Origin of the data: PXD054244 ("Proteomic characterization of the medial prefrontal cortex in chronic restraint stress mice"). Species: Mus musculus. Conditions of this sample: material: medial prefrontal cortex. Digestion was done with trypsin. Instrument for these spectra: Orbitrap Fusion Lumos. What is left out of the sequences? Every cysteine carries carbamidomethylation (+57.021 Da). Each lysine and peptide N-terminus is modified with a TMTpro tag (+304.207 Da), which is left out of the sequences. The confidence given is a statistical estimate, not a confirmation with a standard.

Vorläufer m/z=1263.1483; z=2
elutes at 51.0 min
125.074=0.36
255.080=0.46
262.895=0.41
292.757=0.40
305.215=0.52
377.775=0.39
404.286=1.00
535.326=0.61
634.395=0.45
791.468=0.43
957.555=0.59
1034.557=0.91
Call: VMVATQQEMMDAQLTLQQR (0.60)
Precursor neutral mass: 2524.282 Da
Fragment assignments: 404.286: b1, 535.326: b2, 957.555: y8, 305.215: tag ion, 634.395: b3